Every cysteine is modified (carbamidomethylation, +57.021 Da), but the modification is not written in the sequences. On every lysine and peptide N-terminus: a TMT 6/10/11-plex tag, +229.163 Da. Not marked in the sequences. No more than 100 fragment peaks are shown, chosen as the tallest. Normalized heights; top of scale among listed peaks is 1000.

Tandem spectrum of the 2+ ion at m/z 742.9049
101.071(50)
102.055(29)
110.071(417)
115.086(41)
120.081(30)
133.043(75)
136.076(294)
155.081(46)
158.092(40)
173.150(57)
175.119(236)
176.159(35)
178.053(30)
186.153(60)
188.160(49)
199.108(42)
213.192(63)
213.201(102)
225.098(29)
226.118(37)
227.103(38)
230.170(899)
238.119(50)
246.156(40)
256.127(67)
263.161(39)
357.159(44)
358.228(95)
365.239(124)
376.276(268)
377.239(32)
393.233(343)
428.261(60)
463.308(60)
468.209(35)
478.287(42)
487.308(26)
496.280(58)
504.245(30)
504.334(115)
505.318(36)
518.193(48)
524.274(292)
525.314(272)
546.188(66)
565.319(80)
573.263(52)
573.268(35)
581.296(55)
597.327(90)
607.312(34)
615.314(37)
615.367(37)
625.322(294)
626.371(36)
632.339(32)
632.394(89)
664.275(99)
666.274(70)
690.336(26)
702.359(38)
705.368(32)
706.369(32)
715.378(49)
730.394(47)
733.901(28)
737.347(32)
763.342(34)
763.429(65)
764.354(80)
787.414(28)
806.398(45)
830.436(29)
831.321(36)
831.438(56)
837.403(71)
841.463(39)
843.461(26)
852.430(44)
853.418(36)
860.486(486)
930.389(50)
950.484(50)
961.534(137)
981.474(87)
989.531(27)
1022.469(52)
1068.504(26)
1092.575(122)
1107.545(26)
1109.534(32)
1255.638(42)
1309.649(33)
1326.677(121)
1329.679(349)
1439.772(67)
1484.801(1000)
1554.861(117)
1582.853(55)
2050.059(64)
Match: YMTPMQQK (0.99)
Monoisotopic mass: 1483.7933 Da
Share of listed intensity explained: 52%
Precursor neutral mass: 1483.795 Da
Stretches of unproven order: none
Fragment annotation: 101.071 Imm-Q, 136.076 Imm-Y, 230.170 cleaved tag, 357.159 internal-PMQ, 365.239 a1, 376.276 y1, 393.233 b1, 487.308 y2-NH3, 496.280 a2, 504.334 y2, 524.274 b2, 597.327 a3, 607.312 b3-H2O, 615.367 y3-NH3, 625.322 b3, 632.394 y3, 733.901 prec-H2O++, 763.429 y4, 843.461 y5-NH3, 853.418 b5, 860.486 y5, 961.534 y6, 981.474 b6, 1092.575 y7, 1109.534 b7, 1484.801 prec

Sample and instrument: The origin of the sample is Homo sapiens. Experimental condition: material: esophageal biopsy; multiplexed: Barrett's esophagus, paired adjacent normal and non-Barrett's control biopsies. The proteins had been digested by trypsin. For these measurements the instrument was Q Exactive HF-X. Multiply charged fragments may be listed at their singly charged m/z, since the data were charge-deconvoluted.